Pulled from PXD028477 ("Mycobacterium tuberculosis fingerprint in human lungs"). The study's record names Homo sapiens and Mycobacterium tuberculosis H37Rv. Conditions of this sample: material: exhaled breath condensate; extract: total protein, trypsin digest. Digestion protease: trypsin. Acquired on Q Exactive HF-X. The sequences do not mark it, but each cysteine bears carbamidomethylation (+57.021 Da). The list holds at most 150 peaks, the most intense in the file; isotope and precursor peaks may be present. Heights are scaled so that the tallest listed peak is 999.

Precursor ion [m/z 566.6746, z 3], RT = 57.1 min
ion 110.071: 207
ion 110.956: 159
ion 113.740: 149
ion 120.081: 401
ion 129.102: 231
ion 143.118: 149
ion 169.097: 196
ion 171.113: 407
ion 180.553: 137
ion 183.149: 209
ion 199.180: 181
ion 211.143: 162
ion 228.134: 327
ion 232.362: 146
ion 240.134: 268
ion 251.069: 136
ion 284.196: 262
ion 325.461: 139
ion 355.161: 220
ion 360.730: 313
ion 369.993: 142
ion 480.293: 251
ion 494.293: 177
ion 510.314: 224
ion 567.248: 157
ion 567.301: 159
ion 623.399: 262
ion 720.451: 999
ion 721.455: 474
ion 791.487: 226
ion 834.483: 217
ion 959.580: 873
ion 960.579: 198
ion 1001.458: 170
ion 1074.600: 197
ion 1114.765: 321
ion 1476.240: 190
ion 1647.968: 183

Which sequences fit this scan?
VALINLDPAAPIVVHR
Conf.: 99%

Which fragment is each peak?
720.451 → y(6)
959.580 → y(9)
721.455 → y(6) M+1
171.113 → b(2)
228.134 → internal-IN
360.730 → y(6)++
240.134 → internal-PAA
284.196 → b(3)
623.399 → y(5)
480.293 → y(9)++
791.487 → y(7)
510.314 → y(4)
355.161 → internal-DPAA
183.149 → internal-PI-CO
110.071 → Imm-H
960.579 → y(9) M+1
1074.600 → y(10)
169.097 → internal-PA
494.293 → b(5)-NH3
211.143 → internal-PI
143.118 → a(2)

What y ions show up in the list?
y4, y5, y6, y7, y9 and y10.

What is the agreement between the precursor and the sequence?
Since the calculated m/z is 566.6736, the error works out to +1.9 ppm.

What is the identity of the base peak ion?
m/z 720.451: y(6), the last 6 residues (PIVVHR), charge 1+.

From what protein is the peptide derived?
Deoxyuridine 5'-triphosphate nucleotidohydrolase (dut, P9WNS5, Mycobacterium tuberculosis), residues 92 to 107.